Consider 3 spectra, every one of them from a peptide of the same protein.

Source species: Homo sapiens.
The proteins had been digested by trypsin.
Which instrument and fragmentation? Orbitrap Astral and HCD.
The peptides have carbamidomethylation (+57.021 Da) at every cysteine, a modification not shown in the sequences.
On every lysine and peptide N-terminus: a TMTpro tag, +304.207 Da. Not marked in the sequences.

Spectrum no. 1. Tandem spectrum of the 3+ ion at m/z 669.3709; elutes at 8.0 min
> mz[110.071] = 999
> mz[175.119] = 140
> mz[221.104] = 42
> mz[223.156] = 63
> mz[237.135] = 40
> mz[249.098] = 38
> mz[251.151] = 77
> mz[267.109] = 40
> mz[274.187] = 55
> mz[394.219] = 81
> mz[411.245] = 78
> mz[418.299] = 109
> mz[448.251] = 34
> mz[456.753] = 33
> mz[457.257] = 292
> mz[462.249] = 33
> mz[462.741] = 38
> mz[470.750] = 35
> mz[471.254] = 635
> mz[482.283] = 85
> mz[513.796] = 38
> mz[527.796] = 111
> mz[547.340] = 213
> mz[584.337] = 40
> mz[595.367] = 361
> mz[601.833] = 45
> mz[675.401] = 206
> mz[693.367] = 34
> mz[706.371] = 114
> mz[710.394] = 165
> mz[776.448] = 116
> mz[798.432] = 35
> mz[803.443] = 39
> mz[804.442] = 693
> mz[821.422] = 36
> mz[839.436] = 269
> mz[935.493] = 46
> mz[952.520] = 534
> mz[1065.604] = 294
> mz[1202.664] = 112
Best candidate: LEQEHLLEDIAHVR
Probability correct: 99%
Fragment matches: H immonium at 110.071, y1+ at 175.119, int(HL-CO) at 223.156, int(HV) at 237.135, int(EH-H2O) at 249.098, int(HL) at 251.151, int(EH) at 267.109, y2+ at 274.187, y3-NH3+ at 394.219, y3+ at 411.245, b1+ at 418.299, b5-H2O++ at 462.249, b5-NH3++ at 462.741, b5++ at 471.254, y4+ at 482.283, b6++ at 527.796, b2+ at 547.340, b7++ at 584.337, y5+ at 595.367, y10++ at 601.833, b3+ at 675.401, y6-NH3+ at 693.367, b9++ at 706.371, y6+ at 710.394, a4+ at 776.448, b11++ at 798.432, b4+ at 804.442, y7-H2O+ at 821.422, y7+ at 839.436, y8-NH3+ at 935.493, y8+ at 952.520, y9+ at 1065.604, y10+ at 1202.664

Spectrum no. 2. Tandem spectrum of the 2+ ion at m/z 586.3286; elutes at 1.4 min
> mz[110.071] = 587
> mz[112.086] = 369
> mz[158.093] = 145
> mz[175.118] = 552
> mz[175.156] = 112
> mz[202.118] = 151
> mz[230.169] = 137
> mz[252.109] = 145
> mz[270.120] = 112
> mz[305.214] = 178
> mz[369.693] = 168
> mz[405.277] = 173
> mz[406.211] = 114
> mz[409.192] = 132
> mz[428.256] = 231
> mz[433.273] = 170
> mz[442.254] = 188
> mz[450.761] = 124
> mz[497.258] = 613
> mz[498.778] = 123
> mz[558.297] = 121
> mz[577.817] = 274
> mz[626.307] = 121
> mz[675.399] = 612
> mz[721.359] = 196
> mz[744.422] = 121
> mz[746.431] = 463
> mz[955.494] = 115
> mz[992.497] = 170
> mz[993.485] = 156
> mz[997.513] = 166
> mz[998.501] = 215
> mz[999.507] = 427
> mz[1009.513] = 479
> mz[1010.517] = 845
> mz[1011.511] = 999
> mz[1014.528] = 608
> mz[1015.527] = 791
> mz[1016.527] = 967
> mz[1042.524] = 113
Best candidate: QLEAHNR
Probability correct: 99%
Fragment matches: H immonium at 110.071, R-NH3 immonium at 112.086, y1-NH3+ at 158.093, y1+ at 175.118, tag ion at 305.214, a1+ at 405.277, y3-NH3+ at 409.192, b1+ at 433.273, b5++ at 442.254, y4+ at 497.258, p-NH3++ at 577.817, y5+ at 626.307, b3+ at 675.399, b4+ at 746.431

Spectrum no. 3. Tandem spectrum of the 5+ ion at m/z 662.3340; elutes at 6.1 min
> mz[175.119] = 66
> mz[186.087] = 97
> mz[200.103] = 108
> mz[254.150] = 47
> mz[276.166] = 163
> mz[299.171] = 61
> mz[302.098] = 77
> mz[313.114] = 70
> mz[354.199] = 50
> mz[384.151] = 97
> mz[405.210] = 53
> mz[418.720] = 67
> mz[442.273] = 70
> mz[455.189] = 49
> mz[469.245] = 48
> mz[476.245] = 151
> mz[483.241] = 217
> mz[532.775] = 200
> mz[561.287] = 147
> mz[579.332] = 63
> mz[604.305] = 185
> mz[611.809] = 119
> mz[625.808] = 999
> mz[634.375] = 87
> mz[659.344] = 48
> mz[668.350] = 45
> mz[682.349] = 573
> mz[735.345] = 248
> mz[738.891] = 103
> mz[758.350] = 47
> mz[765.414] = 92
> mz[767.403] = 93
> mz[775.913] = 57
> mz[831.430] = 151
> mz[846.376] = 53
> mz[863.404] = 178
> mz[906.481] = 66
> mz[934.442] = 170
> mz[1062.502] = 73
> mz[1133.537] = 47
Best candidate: HHQEEVGELLGQIQGSGAAQAQMQAETR
Probability correct: 99%
Fragment matches: y1+ at 175.119, int(GQ) at 186.087, int(AQ) at 200.103, y2+ at 276.166, int(LGQ) at 299.171, b3++ at 354.199, y3+ at 405.210, b4++ at 418.720, b1+ at 442.273, y4+ at 476.245, b5++ at 483.241, b6++ at 532.775, b7++ at 561.287, b2+ at 579.332, y5+ at 604.305, b8++ at 625.808, b9++ at 682.349, y6+ at 735.345, b10++ at 738.891, y15-H2O++ at 758.350, b11++ at 767.403, b12++ at 831.430, y7-NH3+ at 846.376, y7+ at 863.404, y8+ at 934.442, y9+ at 1062.502, y10+ at 1133.537

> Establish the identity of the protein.
Neurofilament heavy polypeptide (NEFH, P12036).

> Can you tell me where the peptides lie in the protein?
QLEAHNR (117-123), LEQEHLLEDIAHVR (169-182), HHQEEVGELLGQIQGSGAAQAQMQAETR (233-260).

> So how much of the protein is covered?
The peptides cover 49 of the 1020 residues, i.e. 5%.